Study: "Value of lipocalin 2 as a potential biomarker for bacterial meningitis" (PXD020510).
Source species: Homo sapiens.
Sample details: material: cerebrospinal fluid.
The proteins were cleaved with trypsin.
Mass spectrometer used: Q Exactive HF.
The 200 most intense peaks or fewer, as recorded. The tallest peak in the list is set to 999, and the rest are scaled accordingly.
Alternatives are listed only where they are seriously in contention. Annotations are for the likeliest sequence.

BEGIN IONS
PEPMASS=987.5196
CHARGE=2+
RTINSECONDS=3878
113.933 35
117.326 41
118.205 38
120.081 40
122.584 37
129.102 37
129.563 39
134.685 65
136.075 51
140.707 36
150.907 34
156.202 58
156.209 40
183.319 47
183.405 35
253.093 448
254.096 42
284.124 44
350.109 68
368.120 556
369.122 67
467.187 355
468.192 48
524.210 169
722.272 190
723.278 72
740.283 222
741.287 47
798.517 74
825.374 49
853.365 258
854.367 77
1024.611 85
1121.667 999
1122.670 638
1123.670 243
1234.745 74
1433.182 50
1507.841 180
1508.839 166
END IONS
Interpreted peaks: 798.517 (y8) | 1024.611 (y10) | 1121.667 (y11) | 1234.745 (y12) | 1507.841 (y15) | 253.093 (b2) | 368.120 (b3) | 467.187 (b4) | 524.210 (b5) | 740.283 (b7) | 853.365 (b8) | 350.109 (b3-18) | 722.272 (b7-18) | 825.374 (a8) | 284.124 (internal-PEG) | 254.096 (b2 iso1) | 369.122 (b3 iso1) | 468.192 (b4 iso1) | 723.278 (b7-18 iso1) | 741.287 (b7 iso1) | 854.367 (b8 iso1) | 1122.670 (y11 iso1) | 1123.670 (y11 iso2) | 1508.839 (y15 iso1)
First choice: DHDVGSELPPEGVLGALLR
Match probability: 0.90
Modifications: none; Calculated mass: 1973.0218 Da; Precursor error: +1.4 ppm; Matched intensity: 88%; Backbone bonds with an ion: 8 of 18; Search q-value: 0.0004; Source protein: ProSAAS (PCSK1N, Q9UHG2); Location: 223-241; Organism: Homo sapiens; Measured neutral mass: 1973.025 Da; Order not fixed by the main ion series: D1-H2, S6-E7, P10-E11, G12-R19